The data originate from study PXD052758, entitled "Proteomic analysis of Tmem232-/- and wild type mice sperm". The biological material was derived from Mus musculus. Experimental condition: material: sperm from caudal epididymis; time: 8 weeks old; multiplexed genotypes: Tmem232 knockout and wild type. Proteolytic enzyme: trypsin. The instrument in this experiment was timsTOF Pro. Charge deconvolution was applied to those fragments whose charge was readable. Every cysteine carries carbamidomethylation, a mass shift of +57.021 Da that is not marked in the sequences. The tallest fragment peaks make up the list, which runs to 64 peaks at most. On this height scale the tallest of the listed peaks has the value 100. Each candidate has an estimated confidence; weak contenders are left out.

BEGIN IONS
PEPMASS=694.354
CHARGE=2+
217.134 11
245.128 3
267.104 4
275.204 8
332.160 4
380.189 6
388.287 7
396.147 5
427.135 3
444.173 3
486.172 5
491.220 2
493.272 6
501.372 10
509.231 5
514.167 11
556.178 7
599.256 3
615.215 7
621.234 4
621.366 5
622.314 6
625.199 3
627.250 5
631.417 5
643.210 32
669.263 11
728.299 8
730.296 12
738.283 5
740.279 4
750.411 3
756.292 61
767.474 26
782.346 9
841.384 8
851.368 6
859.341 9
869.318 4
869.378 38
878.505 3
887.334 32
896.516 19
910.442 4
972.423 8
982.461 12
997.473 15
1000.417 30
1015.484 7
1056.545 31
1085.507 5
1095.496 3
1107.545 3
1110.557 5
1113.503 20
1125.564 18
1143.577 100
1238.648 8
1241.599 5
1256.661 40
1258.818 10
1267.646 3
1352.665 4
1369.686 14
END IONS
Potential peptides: {"MLSCEHELLKK": "near certain"}
Elemental formula: C59H102N16O18S2; Cleavages seen: 9 of 10; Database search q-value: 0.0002; Organism: Mus musculus; Measured neutral mass: 1386.693 Da
Marked peaks: 217.134 (a2), 245.128 (b2), 275.204 (y2), 332.160 (b3), 380.189 (internal HEL), 388.287 (y3), 396.147 (internal EHE), 427.135 (internal CEH), 444.173 (b7^2), 493.272 (internal HELL), 501.372 (y4), 509.231 (internal EHEL), 514.167 (internal SCEH), 556.178 (internal CEHE), 621.234 (b5), 740.279 (b6-H2O), 767.474 (y6), 859.341 (a7), 869.318 (b7-H2O), 878.505 (y7-H2O), 887.334 (b7), 896.516 (y7), 972.423 (a8), 1000.417 (b8), 1056.545 (y8), 1085.507 (a9), 1095.496 (b9-H2O), 1113.503 (b9), 1125.564 (y9-H2O), 1143.577 (y9), 1238.648 (y10-H2O), 1241.599 (b10), 1256.661 (y10)